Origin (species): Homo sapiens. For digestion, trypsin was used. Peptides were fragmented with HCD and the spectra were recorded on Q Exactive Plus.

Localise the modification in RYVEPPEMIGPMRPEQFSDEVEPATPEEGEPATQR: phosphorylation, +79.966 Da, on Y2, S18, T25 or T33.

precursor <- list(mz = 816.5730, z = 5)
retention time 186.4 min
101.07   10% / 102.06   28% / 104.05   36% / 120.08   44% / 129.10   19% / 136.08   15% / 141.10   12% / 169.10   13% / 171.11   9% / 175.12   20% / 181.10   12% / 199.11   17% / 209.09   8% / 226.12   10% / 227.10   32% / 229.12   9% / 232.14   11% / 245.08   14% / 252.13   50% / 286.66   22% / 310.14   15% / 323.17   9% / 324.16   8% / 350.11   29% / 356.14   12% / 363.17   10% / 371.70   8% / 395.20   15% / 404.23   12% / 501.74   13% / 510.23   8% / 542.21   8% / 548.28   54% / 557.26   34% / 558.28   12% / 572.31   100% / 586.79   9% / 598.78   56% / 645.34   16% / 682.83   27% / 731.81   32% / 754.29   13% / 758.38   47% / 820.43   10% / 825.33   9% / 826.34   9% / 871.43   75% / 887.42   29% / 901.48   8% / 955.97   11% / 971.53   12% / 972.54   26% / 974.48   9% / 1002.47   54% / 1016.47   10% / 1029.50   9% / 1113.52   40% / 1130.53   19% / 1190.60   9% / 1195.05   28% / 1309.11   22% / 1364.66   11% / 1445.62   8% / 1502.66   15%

Assigned site T25: RYVEPPEMIGPMRPEQFSDEVEPAT(ph)PEEGEPATQR. T25, not S18, is consistent with y13++ at 731.81, b20++ at 1195.05 and b22++ at 1309.11. Take y5 at 572.31, y7 at 758.38 and y10 at 1113.52: this evidence fits T25 and not T33. The fragment evidence, b4 at 548.28, b7 at 871.43 and b8 at 1002.47, agrees with T25 but not with Y2.

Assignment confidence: 0.99
Explained peaks: {"y5": 572.31, "b7": 871.43, "y11-H3PO4++": 598.78, "b4": 548.28, "b8": 1002.47, "y7": 758.38, "immonium F": 120.08, "y10": 1113.52, "immonium M": 104.05, "y10++": 557.26, "y13++": 731.81, "internal-EP": 227.10, "y8": 887.42, "internal-PAT(ph)": 350.11, "immonium E": 102.06, "b20++": 1195.05, "y13-H3PO4++": 682.83, "b22++": 1309.11, "y5++": 286.66, "y1": 175.12, "b19++": 1130.53, "internal-EP-CO": 199.11, "b5": 645.34, "immonium Y": 136.08, "internal-DE": 245.08, "b8++": 501.74, "internal-PA": 169.10, "b9++": 558.28, "y3": 404.23, "internal-PEE": 356.14, "internal-PA-CO": 141.10, "b16++": 955.97, "y9": 1016.47, "immonium Q": 101.07, "internal-QFS": 363.17, "b5++": 323.17, "internal-IG": 171.11, "b10++": 586.79, "internal-VE": 229.12, "b17++": 1029.50, "a8": 974.48, "internal-PEEGE": 542.21, "internal-EP-H2O": 209.09, "b6++": 371.70, "internal-EPP": 324.16}